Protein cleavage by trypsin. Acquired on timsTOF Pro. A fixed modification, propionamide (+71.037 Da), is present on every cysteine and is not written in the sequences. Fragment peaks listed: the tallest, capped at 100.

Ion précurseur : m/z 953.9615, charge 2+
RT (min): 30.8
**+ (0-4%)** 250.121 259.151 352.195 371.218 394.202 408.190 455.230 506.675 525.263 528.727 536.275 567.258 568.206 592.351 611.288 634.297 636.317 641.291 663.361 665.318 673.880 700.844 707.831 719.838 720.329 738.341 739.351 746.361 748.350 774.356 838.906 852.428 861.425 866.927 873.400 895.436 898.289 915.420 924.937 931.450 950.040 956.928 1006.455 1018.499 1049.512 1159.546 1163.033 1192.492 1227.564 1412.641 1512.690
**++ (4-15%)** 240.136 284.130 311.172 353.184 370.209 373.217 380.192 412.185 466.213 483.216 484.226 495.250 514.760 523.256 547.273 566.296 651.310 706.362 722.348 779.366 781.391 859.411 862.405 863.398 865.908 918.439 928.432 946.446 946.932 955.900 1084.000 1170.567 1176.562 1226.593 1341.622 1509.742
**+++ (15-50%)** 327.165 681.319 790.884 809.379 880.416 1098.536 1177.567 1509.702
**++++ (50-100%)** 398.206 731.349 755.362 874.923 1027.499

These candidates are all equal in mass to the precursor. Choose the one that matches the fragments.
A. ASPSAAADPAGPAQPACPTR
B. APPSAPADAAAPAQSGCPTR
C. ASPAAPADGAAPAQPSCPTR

Which one? C, ASPAAPADGAAPAQPSCPTR.

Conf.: 99%
Fragment ions: int. PAA at 240.136, int. AAPA at 311.172, b4+ at 327.165, a5+ at 370.209, y3+ at 373.217, b5-H2O+ at 380.192, b5+ at 398.206, int. PADGA at 412.185, int. PADGAA at 483.216, b6+ at 495.250, b7+ at 566.296, y5+ at 634.297, b8+ at 681.319, b9-H2O+ at 720.329, y6+ at 731.349, b9+ at 738.341, y15-H2O++ at 746.361, y15++ at 755.362, y16++ at 790.884, b10+ at 809.379, y7+ at 859.411, b11-H2O+ at 862.405, y18-H2O++ at 865.908, y18++ at 874.923, b11+ at 880.416, y19++ at 918.439, y9+ at 1027.499, y10+ at 1098.536, b14-NH3+ at 1159.546, b14+ at 1176.562, y12+ at 1226.593, y13+ at 1341.622, y15+ at 1509.702